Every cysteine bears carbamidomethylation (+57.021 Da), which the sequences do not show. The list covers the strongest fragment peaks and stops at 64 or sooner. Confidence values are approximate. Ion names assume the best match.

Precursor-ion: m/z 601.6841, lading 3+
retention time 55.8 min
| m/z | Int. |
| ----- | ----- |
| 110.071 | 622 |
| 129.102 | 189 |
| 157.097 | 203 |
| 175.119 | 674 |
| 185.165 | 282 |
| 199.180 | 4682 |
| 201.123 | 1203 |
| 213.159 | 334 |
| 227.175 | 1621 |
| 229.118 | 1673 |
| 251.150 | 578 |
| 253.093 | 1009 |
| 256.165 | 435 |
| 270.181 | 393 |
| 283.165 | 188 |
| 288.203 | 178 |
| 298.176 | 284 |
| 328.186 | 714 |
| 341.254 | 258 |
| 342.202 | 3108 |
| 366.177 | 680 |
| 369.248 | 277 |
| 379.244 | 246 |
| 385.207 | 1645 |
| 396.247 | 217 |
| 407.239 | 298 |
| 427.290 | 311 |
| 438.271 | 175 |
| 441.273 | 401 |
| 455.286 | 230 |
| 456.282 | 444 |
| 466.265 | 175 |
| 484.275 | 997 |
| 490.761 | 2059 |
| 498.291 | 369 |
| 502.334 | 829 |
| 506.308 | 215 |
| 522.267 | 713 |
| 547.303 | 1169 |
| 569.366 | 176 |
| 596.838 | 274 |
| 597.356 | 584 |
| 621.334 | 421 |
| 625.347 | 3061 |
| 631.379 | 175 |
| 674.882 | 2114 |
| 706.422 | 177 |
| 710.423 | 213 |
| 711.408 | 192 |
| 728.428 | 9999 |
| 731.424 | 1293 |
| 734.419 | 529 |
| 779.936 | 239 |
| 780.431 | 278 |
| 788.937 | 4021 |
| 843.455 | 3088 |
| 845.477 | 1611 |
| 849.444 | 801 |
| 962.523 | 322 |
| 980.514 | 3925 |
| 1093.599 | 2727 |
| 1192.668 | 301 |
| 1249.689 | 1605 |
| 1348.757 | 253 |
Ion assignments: 175.119 (y1 +R), 288.203 (y2 +L), 502.334 (y4 +TL), 631.379 (y5 +E), 728.428 (y6 +P), 843.455 (y7 +D), 980.514 (y8 +H), 490.761 (y8^2+), 1093.599 (y9 +L), 547.303 (y9^2+), 1192.668 (y10 +V), 596.838 (y10^2+), 1249.689 (y11 +G), 625.347 (y11^2+), 1348.757 (y12 +V), 674.882 (y12^2+), 731.424 (y13^2+ +L), 788.937 (y14^2+ +D), 845.477 (y15^2+ +L), 227.175 (b2 +IL), 342.202 (b3 +D), 455.286 (b4 +L), 710.423 (y6-H2O), 711.408 (y6-NH3), 779.936 (y14-H2O^2+), 780.431 (y14-NH3^2+), 199.180 (a2), 427.290 (a4), 129.102 (int(VG-CO)), 157.097 (int(VG)), 185.165 (int(LV-CO)), 201.123 (int(LD-CO)), 213.159 (int(LV)), 229.118 (int(LD)), 251.150 (int(LH)), 253.093 (int(HD)), 256.165 (int(VGV)), 270.181 (int(LVG)), 328.186 (int(DLV)), 366.177 (int(LHD)), 369.248 (int(LVGV)), 385.207 (int(DLVG)), 407.239 (int(GVLH)), 441.273 (int(LDLV)), 110.071 (immonium H)
Suggested sequence: ILDLVGVLHDPETLLR [0.99]
Formula: C82H139N21O24 | Precursor error: +0.2 ppm | Backbone bonds with an ion: 14 of 15 | From protein: Porphobilinogen deaminase (HMBS, P08397) | Species: Homo sapiens | Observed mass: 1802.030 Da

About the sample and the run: Source species: Homo sapiens. Tandem mass spectra were obtained by HCD.